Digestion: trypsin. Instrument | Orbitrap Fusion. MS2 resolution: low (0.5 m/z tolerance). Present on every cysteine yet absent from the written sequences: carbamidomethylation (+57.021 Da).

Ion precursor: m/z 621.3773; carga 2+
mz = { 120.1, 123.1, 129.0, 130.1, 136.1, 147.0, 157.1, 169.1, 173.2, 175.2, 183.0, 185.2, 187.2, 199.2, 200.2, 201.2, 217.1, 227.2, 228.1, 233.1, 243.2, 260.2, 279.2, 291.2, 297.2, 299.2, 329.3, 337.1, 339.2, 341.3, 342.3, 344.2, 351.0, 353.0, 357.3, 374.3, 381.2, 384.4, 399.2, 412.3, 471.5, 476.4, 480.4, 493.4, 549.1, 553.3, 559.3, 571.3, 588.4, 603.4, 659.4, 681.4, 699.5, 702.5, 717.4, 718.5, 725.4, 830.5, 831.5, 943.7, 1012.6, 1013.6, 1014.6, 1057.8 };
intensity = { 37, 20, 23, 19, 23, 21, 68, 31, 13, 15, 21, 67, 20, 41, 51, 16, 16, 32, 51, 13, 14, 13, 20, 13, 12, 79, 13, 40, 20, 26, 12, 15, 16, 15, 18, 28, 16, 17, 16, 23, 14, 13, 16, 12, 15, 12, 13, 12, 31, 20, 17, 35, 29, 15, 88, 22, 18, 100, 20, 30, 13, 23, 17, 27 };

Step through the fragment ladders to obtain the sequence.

A neutral mass of 1240.740 Da follows from the precursor at m/z 621.3773 with charge 2+.

y-ion ladder, read starting at the C-terminus, from H2O plus a proton (19.018):
y1 147.0: +128.0 = K/Q
y2 260.2: +113.2 = L/I
y3 374.3: +114.1 = N
y5 588.4: +214.1 = a gap that could be D + V, or L/I + T
y6 717.4: +129.0 = E
y7 830.5: +113.1 = L/I
y8 943.7: +113.2 = L/I
y9 1057.8: +114.1 = N
Going from the last y ion to the whole peptide (MH+): 183.9 = a gap that could be A + L/I, or P + S

b series, read from the N-terminus, starting from a proton (1.007):
b2 185.2: +184.2 = a gap that could be A + L/I, or P + S
b3 299.2: +114.0 = N
b4 412.3: +113.1 = L/I

Partial sequence: [184.2]NLLE[214.1]NL(K/Q). Leu and Ile weigh the same, so both are written L.

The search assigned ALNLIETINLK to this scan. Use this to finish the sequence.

Gap 184.2 -> AL (184.121)
Gap 214.1 -> TI (214.132)
The peptide's calculated mass is 1240.739 Da.

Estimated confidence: 0.99
Peak annotations:
830.5	y7
717.4	y6
299.2	b3
157.1	a2
185.2	b2
588.4	y5
943.7	y8
374.3	y3
1057.8	y9
412.3	b4
718.5	y6 iso1
147.0	y1
831.5	y7 iso1
357.3	y3-NH3
384.4	a4
243.2	y2-NH3
260.2	y2